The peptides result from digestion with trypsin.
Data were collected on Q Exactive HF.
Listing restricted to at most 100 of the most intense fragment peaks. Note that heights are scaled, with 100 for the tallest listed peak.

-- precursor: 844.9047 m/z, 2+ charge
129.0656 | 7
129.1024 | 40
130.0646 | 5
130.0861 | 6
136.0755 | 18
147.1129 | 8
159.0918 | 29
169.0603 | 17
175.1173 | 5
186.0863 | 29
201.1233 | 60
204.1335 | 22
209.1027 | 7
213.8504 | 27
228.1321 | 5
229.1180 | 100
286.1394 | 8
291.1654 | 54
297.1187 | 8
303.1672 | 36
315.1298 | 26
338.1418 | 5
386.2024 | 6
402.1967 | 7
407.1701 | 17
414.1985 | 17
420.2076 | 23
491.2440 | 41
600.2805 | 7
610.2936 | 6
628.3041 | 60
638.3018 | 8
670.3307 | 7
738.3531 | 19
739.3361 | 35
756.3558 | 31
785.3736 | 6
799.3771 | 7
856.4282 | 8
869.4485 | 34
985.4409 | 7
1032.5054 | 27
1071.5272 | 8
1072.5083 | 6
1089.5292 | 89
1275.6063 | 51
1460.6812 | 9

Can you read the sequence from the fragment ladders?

The 2+ precursor at m/z 844.9047 corresponds to a neutral mass of 1687.795 Da.

We read the y series from the C-terminus, starting from water plus a proton (19.018):
y1 147.1129: +128.0951 = K
y2 204.1335: +57.0206 = G
y3 291.1654: +87.0319 = S
y4 420.2076: +129.0422 = E
y5 491.2440: +71.0364 = A
y6 628.3041: +137.0601 = H
y7 756.3558: +128.0517 = Q
y8 869.4485: +113.0927 = L/I
y9 1032.5054: +163.0569 = Y
y10 1089.5292: +57.0238 = G
y11 1275.6063: +186.0771 = W
y13 1460.6812: +185.0749 = a gap that may be A + N, or G + Q (this step gives no order)
Final y -> MH+: 228.12 = a gap that may be D + L/I, or E + V (this step gives no order)

Beginning at a proton (1.007), read the b ions from the N-terminus:
b2 229.1180: +228.1107 = a gap that may be D + L/I, or E + V, or M + P (this step gives no order)
b3 286.1394: +57.0214 = G
b4 414.1985: +128.0591 = Q
b5 600.2805: +186.0820 = W

These singly charged ions give only part of the sequence: [228.1107 Da]GQWGYLQHAESGK. I and L are not distinguished.

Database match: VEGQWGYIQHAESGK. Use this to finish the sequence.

228.1107 = VE (calculated 228.111)
Its calculated mass is 1687.795 Da, and the precursor gives 1687.795.

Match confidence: confident
Matched peaks: 129.1024 (y1-H2O), 130.0861 (y1-NH3), 136.0755 (immonium Y), 147.1129 (y1), 159.0918 (immonium W), 186.0863 (int(GQ)), 201.1233 (a2), 204.1335 (y2), 209.1027 (int(HA)), 229.1180 (b2), 286.1394 (b3), 291.1654 (y3), 297.1187 (int(EGQ-H2O)), 315.1298 (int(EGQ)), 386.2024 (a4), 402.1967 (y4-H2O), 407.1701 (int(WGY)), 414.1985 (b4), 420.2076 (y4), 491.2440 (y5), 600.2805 (b5), 610.2936 (y6-H2O), 628.3041 (y6), 638.3018 (y11^2), 738.3531 (y7-H2O), 739.3361 (y7-NH3), 756.3558 (y7), 869.4485 (y8), 1032.5054 (y9), 1071.5272 (y10-H2O), 1072.5083 (y10-NH3), 1089.5292 (y10), 1275.6063 (y11), 1460.6812 (y13)